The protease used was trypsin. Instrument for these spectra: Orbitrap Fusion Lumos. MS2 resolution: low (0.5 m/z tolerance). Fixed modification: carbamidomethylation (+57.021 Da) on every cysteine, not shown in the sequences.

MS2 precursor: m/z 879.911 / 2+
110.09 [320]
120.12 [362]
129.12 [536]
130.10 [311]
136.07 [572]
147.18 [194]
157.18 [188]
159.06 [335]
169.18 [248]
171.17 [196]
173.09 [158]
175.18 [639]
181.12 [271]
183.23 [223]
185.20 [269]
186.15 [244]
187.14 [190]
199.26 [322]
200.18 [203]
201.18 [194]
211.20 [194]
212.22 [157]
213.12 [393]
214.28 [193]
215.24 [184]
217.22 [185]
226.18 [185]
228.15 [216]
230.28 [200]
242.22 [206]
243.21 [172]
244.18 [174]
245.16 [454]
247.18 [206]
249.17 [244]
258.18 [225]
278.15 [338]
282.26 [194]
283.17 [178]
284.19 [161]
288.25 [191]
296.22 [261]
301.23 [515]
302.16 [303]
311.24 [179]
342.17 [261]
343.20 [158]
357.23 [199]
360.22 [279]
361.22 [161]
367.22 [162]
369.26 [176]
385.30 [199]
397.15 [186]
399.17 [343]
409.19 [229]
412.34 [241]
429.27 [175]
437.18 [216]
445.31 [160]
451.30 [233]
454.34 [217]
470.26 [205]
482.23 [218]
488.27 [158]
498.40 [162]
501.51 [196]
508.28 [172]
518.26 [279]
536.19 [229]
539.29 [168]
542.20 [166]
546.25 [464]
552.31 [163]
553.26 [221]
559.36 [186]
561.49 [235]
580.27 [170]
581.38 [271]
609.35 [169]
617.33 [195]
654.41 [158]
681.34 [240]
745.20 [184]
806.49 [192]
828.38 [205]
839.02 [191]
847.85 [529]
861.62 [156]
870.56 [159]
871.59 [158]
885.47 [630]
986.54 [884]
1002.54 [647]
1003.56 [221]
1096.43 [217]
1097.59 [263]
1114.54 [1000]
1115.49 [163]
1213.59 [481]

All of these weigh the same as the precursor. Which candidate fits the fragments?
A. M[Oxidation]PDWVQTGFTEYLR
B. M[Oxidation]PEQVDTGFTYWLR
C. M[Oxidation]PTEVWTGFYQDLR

Candidate A: M[Oxidation]PDWVQTGFTEYLR.

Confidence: near certain
Fragment annotation: 175.18 = y1; 288.25 = y2; 451.30 = y3; 580.27 = y4; 681.34 = y5; 828.38 = y6; 885.47 = y7; 986.54 = y8; 1114.54 = y9; 1213.59 = y10; 806.49 = y13++; 245.16 = b2; 360.22 = b3; 546.25 = b4; 157.18 = y1-H2O; 1097.59 = y9-NH3; 342.17 = b3-H2O; 217.22 = a2; 518.26 = a4; 617.33 = a5; 136.07 = immonium Y; 159.06 = immonium W; 1115.49 = y9 M+1